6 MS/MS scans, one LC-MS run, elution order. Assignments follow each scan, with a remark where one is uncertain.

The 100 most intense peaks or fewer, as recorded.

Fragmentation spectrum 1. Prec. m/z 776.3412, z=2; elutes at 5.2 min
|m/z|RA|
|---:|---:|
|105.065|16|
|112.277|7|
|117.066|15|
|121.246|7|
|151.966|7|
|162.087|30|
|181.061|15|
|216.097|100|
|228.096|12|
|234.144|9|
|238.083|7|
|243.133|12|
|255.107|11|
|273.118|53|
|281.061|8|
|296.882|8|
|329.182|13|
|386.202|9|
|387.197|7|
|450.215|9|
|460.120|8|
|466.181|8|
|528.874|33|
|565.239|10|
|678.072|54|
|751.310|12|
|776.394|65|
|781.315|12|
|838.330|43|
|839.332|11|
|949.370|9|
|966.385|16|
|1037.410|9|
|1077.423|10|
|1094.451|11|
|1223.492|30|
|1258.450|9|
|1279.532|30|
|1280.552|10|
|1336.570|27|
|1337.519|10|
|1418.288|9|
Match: SQLEQQSE[Carbamidomethyl]DSESK [leaning, 70%]; alternatively SQLEQQSED[Carbamidomethyl]SESK [doubtful, 5%]
These differ only in where the modification sits.
Observed mass: 1550.668 Da
Fragment matches under the best match:
y2	234.144
y4	450.215
y5	565.239
y6	751.310
y7	838.330
y8	966.385
y9	1094.451
y10	1223.492
y11	1336.570
b2	216.097
b3	329.182
y8-NH3	949.370
y9-NH3	1077.423
int. LE	243.133
y7+i	839.332

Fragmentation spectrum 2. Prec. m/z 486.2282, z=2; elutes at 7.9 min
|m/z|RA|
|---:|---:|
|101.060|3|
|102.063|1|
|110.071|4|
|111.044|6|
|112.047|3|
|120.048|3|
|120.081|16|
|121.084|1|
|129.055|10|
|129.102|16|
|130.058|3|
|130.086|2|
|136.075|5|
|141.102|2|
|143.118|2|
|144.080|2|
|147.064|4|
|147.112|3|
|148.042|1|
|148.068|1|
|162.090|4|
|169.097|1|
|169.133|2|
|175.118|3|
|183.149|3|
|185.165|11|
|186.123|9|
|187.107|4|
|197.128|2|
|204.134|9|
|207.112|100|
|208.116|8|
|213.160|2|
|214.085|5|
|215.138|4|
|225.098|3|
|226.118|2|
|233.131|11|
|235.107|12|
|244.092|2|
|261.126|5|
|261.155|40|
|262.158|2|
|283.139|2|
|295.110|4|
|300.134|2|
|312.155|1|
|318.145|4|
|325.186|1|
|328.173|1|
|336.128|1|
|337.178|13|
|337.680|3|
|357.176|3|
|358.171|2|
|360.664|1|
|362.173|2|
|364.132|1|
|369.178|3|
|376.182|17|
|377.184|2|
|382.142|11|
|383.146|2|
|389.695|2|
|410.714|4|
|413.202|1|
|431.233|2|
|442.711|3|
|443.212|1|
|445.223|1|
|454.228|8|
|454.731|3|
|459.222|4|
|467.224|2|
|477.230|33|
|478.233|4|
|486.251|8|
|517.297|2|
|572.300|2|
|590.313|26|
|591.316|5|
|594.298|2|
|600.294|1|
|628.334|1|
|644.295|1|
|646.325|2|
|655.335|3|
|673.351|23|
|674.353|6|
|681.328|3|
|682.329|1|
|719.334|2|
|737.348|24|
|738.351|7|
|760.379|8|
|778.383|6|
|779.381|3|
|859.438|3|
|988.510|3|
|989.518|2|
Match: SFM[Oxidation]ITD[Carbamidomethyl]GK [leaning, 75%]
Observed mass: 970.442 Da
Fragment matches:
y1	147.112
y2	204.134
y3	376.182
y4	477.230
y5	590.313
y6	737.348
y6²⁺	369.178
y7²⁺	442.711
b2	235.107
b3	382.142
y1-H2O	129.102
y1-NH3	130.086
y2-H2O	186.123
y2-NH3	187.107
y3-H2O	358.171
y4-H2O	459.222
y5-H2O	572.300
y6-CH4SO	673.351
y6-H2O	719.334
y6-CH4SO²⁺	337.178
y6-NH3²⁺	360.664
y7-CH4SO²⁺	410.714
b3-CH4SO	318.145
b3-H2O	364.132
a2	207.112
parent-CH4SO²⁺	454.228
int. IT-H2O	197.128
int. IT	215.138
int. M[Oxidation]I-CO	233.131
int. M[Oxidation]I	261.126
int. FM[Oxidation]	295.110
int. M[Oxidation]IT	362.173
immonium F	120.081
immonium F+i	121.084
a2+i	208.116
y6-CH4SO²⁺+i	337.680
y3+i	377.184
b3+i	383.146
y7²⁺+i	443.212
parent-CH4SO²⁺+i	454.731
y4+i	478.233
y5+i	591.316
y6-CH4SO+i	674.353
y6+i	738.351

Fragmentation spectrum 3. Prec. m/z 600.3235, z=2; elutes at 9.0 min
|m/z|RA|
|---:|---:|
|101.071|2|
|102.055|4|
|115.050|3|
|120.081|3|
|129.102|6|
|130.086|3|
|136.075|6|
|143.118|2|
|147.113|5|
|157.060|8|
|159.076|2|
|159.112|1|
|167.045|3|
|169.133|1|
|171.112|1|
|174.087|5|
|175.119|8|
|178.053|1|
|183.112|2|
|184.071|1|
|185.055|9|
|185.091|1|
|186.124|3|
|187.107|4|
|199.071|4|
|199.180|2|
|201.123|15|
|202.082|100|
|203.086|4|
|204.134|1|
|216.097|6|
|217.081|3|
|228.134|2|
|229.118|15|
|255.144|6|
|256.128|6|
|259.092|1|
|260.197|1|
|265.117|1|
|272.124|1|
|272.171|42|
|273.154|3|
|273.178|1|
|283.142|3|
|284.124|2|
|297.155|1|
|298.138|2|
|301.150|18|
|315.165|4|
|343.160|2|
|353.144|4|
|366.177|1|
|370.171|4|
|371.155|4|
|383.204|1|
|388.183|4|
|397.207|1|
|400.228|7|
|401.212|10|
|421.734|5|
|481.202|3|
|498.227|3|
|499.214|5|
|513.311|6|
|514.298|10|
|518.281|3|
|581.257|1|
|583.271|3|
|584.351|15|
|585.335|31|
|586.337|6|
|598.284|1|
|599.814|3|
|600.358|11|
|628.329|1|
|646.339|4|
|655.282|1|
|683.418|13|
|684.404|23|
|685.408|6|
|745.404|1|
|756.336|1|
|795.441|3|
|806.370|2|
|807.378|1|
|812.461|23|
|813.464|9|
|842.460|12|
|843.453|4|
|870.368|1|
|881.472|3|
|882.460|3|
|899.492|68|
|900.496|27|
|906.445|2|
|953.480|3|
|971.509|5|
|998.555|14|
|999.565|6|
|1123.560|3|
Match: SNVSQVAIQ[Deamidated]PR [fairly confident, 90%]
PTMs: deamidation on Q9 | Formula: C50H86N16O18 | Calculated monoisotopic mass: 1198.6306 Da | Observed mass: 1198.632 Da
Fragment matches:
y1	175.119
y2	272.171
y3	401.212
y4	514.298
y5	585.335
y6	684.404
y7	812.461
y8	899.492
y9	998.555
b2	202.082
b3	301.150
b4	388.183
y2-NH3	255.144
y3-H2O	383.204
y7-NH3	795.441
y8-H2O	881.472
y8-NH3	882.460
b2-H2O	184.071
b2-NH3	185.055
b3-H2O	283.142
b3-NH3	284.124
b4-H2O	370.171
b4-NH3	371.155
b5-H2O	498.227
b5-NH3	499.214
b6-NH3	598.284
a2	174.087
a3	273.154
int. VA-CO	143.118
int. VS-CO	159.112
int. VA	171.112
int. VS	187.107
int. SQ	216.097
int. QV	228.134
int. VSQ-H2O	297.155
int. VSQ	315.165
immonium Q	101.071
b2+i	203.086
y5+i	586.337
y6+i	685.408
y7+i	813.464
y8+i	900.496
y9+i	999.565

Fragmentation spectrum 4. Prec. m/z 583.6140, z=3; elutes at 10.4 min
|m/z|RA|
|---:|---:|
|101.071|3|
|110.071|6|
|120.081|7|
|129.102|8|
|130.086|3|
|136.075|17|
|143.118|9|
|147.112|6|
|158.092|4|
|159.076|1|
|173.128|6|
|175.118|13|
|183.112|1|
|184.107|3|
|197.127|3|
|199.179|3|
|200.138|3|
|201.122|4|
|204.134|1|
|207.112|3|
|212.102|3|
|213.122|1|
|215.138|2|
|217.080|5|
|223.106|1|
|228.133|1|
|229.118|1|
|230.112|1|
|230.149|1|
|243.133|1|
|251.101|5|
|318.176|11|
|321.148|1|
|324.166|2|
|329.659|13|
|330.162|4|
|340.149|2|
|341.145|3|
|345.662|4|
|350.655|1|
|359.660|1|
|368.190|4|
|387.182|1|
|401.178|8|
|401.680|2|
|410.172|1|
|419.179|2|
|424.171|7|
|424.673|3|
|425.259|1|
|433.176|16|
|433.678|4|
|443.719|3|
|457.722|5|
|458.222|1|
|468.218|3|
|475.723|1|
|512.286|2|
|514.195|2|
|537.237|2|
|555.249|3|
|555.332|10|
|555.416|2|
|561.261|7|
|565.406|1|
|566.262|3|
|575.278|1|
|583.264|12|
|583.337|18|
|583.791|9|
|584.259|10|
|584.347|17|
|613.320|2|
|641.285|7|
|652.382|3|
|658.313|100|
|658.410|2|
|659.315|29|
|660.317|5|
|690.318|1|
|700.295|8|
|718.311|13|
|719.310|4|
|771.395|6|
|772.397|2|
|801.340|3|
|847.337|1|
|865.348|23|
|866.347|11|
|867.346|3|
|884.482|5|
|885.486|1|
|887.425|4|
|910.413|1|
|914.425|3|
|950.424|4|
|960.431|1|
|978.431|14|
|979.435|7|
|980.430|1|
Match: SVHGSSYM[Oxidation]LLPNEE[Methyl]R [fairly confident, 85%]
PTMs: oxidation on M8 and methylation on E14 | Formula: C74H117N21O26S | Calculated monoisotopic mass: 1747.8199 Da | Observed mass: 1747.820 Da
Fragment matches:
y1	175.118
y2	318.176
y4	561.261
y5	658.313
y5²⁺	329.659
y6	771.395
y7	884.482
b3	324.166
b5	468.218
b6	555.249
b7	718.311
b7²⁺	359.660
b8	865.348
b8²⁺	433.176
b9	978.431
y1-NH3	158.092
y5-NH3	641.285
y5-NH3²⁺	321.148
b6-H2O	537.237
b7-H2O	700.295
b7-H2O²⁺	350.655
b8-H2O	847.337
b8-H2O²⁺	424.171
a7	690.318
int. PN-CO	184.107
int. PN	212.102
int. SY-CO	223.106
int. SY	251.101
int. PNE	341.145
immonium H	110.071
immonium Y	136.075
y5²⁺+i	330.162
b8-H2O²⁺+i	424.673
b8²⁺+i	433.678
y5+i	659.315
y5+2i	660.317
b7+i	719.310
y6+i	772.397
b8+i	866.347
b8+2i	867.346
y7+i	885.486
b9+i	979.435
b9+2i	980.430

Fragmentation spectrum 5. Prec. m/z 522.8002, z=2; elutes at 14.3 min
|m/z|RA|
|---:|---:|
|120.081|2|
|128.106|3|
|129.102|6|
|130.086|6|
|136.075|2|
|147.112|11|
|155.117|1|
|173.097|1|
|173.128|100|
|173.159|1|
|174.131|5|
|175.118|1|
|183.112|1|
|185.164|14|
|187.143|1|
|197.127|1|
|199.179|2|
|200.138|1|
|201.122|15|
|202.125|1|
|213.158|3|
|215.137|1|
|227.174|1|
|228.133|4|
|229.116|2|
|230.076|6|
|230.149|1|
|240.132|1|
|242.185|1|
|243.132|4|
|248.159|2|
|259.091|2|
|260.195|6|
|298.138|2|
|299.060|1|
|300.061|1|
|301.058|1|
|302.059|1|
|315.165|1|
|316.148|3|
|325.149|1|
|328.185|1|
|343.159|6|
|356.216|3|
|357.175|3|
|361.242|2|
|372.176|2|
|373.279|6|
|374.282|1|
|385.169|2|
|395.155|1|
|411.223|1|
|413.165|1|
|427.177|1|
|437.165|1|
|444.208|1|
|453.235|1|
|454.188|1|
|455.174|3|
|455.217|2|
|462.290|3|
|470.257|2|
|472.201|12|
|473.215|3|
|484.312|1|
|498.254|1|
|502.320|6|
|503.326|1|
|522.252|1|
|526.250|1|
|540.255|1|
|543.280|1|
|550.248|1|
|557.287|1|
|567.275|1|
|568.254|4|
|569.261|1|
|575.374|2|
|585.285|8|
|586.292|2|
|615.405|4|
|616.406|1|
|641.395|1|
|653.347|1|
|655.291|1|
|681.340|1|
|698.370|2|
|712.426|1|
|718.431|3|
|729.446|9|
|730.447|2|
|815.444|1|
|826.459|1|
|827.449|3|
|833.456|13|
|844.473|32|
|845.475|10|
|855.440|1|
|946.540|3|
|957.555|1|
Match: SLN[Deamidated]NLELIK [confident, 98%]
PTMs: deamidation on N3 | Formula: C46H81N11O16 | Calculated monoisotopic mass: 1043.5863 Da | Observed mass: 1043.586 Da
Fragment matches:
y1	147.112
y2	260.195
y3	373.279
y4	502.320
y5	615.405
y6	729.446
y7	844.473
y8	957.555
b2	201.122
b3	316.148
y1-H2O	129.102
y1-NH3	130.086
y2-H2O	242.185
y4-H2O	484.312
y6-NH3	712.426
y7-H2O	826.459
y7-NH3	827.449
b2-H2O	183.112
b3-H2O	298.138
b4-NH3	413.165
b5-NH3	526.250
b6-NH3	655.291
a2	173.128
int. LI-CO	199.179
int. NL-CO	200.138
int. LE-CO	215.137
int. LI	227.174
int. NL	228.133
int. LN[Deamidated]	229.116
int. N[Deamidated]N	230.076
int. LE	243.132
int. LN[Deamidated]N	343.159
int. LEL	356.216
int. NLE	357.175
int. NLEL	470.257
int. N[Deamidated]NLE	472.201
a2+i	174.131
b2+i	202.125
y3+i	374.282
y4+i	503.326
y5+i	616.406
y6+i	730.447
y7+i	845.475

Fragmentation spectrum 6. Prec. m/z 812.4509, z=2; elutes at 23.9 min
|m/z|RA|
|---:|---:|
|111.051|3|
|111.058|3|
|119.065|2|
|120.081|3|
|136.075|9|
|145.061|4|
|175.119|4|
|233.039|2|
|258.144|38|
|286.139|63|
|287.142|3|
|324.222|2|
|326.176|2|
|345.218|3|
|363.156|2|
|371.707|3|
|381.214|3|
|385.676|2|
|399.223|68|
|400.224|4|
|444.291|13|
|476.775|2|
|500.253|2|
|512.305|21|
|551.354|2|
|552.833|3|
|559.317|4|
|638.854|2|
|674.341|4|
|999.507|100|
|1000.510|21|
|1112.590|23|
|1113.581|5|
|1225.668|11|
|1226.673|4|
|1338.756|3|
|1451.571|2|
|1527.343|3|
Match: [Carbamidomethyl]-DLLLLPIDDDVGIR [tentative, 45%]; alternatively D[Carbamidomethyl]LLLLPIDDDVGIR [doubtful, 25%]
These differ only in where the modification sits.
Observed mass: 1622.887 Da
Fragment matches under the best match:
y1	175.119
y3	345.218
y4	444.291
y5	559.317
y6	674.341
y9	999.507
y9²⁺	500.253
y10	1112.590
y11	1225.668
y12	1338.756
b2	286.139
b3	399.223
b4	512.305
b3-H2O	381.214
a1	145.061
a2	258.144
b2+i	287.142
b3+i	400.224
y9+i	1000.510
y11+i	1226.673

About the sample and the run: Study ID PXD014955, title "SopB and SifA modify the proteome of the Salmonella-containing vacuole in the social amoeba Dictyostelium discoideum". Species in the dataset: Dictyostelium discoideum and Salmonella enterica subsp. enterica serovar Typhimurium str. 14028S. Recorded for this sample: fraction: gel slice 3. The peptides come from proteins digested with trypsin. Instrument used: Q Exactive. Fragmentation used: HCD.